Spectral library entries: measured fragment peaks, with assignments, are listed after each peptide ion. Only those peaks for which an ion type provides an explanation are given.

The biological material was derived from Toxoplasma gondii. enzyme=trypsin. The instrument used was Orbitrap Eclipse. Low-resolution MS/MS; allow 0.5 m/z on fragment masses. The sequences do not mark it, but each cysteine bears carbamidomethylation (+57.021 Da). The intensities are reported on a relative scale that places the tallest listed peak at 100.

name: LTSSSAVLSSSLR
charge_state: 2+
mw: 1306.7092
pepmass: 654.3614
175.08 = 38 y1, 187.09 = 36 a2, 197.13 = 38 b2-H2O, 215.17 = 41 b2, 549.39 = 61 y5,
645.69 = 41 precursor-H2O++, 662.43 = 100 y6, 761.49 = 90 y7, 762.56 = 37 y7 isotope, 832.61 = 46 y8,
919.62 = 38 y9, 1093.69 = 88 y11
P(correct): 0.99

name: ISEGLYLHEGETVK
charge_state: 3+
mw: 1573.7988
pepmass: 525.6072
129.14 = 32 y1-H2O, 136.09 = 60 Y immonium, 147.10 = 56 y1, 173.14 = 33 a2, 183.15 = 18 b2-H2O,
201.12 = 26 b2, 387.18 = 22 b4, 400.17 = 23 y7++, 515.36 = 59 y5-H2O, 533.29 = 26 y5,
538.48 = 43 y9++, 595.02 = 20 y10++, 623.54 = 56 y11++, 662.41 = 36 y6, 688.00 = 41 y12++,
731.73 = 100 y13++, 781.45 = 19 y7-H2O, 799.47 = 70 y7, 800.47 = 25 y7 isotope, 912.60 = 44 y8,
1075.61 = 38 y9
P(correct): 0.99

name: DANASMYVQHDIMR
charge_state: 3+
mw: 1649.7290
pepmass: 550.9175
110.02 = 31 H immonium, 136.07 = 44 Y immonium, 159.10 = 100 a2, 175.18 = 29 y1, 187.07 = 54 b2,
301.11 = 31 b3, 355.16 = 24 b4-NH3, 419.29 = 27 y3, 531.46 = 87 y8++, 534.37 = 57 y4,
596.97 = 62 y9++, 640.52 = 97 y10++, 671.47 = 65 y5, 672.42 = 32 y5 isotope, 675.99 = 44 y11++,
733.04 = 35 y12++, 799.56 = 76 y6, 800.51 = 36 y6 isotope, 898.55 = 53 y7, 899.55 = 32 y7 isotope,
1061.61 = 30 y8
P(correct): 0.99